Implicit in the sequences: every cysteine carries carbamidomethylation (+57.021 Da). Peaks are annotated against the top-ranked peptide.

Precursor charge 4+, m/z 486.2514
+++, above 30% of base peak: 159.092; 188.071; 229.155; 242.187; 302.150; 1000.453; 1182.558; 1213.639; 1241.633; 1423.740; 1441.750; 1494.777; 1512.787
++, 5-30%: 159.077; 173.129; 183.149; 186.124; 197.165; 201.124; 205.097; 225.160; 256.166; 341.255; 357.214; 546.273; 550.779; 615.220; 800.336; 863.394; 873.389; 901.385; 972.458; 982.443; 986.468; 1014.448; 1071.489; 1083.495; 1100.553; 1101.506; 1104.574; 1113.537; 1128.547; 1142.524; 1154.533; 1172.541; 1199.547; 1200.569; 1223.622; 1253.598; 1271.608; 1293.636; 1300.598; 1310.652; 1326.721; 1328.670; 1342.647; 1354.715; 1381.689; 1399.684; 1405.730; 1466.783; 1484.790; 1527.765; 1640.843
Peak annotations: 205.097 y1 +W; 302.150 y2 +P; 242.187 b2 +IK; 341.255 b3 +V; 1104.574 b10; 1241.633 b11 +H; 1354.715 b12 +I; 1441.750 b13 +S; 1512.787 b14 +A; 1640.843 b16 +AG; 225.160 b2-NH3; 1223.622 b11-H2O; 1423.740 b13-H2O; 1494.777 b14-H2O; 1213.639 a11; 1326.721 a12; 1484.790 a14; 159.077 TG internal; 173.129 VT-CO internal; 186.124 GK internal; 201.124 VT internal; 159.092 imm(W)
Interpretation: IKVTGKCTTDHISAAGPW
P(correct): 99%
Lower-ranked matches: -
PTMs: only the fixed ones; Monoisotopic mass: 1940.9778 Da; Bond coverage: 9 of 17; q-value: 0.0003; Organism: Caenorhabditis elegans

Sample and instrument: The specimen is from Caenorhabditis elegans. The proteins underwent chymotrypsin digestion.